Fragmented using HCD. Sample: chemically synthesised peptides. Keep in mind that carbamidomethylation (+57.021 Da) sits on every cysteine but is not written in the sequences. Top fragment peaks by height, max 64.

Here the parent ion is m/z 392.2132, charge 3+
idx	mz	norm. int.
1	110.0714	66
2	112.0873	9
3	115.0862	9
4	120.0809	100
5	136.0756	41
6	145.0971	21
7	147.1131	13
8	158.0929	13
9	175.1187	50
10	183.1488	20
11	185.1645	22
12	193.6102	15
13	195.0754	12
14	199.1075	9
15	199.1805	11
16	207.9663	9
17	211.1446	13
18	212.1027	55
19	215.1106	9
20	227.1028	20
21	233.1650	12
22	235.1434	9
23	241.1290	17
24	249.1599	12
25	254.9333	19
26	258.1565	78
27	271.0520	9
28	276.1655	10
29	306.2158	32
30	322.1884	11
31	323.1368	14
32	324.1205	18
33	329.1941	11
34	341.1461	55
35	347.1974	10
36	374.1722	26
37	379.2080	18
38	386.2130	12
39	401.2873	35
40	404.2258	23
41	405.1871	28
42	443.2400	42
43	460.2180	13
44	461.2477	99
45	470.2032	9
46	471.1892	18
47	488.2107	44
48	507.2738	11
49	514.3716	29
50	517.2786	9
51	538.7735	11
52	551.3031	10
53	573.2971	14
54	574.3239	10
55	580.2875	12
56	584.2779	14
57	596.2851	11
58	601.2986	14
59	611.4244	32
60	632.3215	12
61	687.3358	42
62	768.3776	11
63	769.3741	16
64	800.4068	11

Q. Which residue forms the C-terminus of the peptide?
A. Arginine (R).

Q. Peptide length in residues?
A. Number of residues: 11.

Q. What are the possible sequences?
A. NPEFILGGATR
Reliability: very high

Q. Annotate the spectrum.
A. 120.08 F immonium, 461.25 y5, 258.16 y2-H2O, 341.15 b3, 212.10 b2, 175.12 y1, 488.21 b4, 443.24 y5-H2O, 374.17 internal-PEF, 404.23 y4, 227.10 internal-PE, 324.12 b3-NH3, 471.19 b4-NH3, 193.61 y4-H2O²⁺, 323.14 b3-H2O, 584.28 b5-NH3, 601.30 b5, 158.09 y1-NH3, 460.22 a4, 386.21 prec-H2O³⁺, 195.08 b2-NH3, 329.19 y3-H2O, 347.20 y3, 574.32 y6, 276.17 y2, 112.09 R-NH3 immonium, 199.11 internal-PE-CO, 470.20 b4-H2O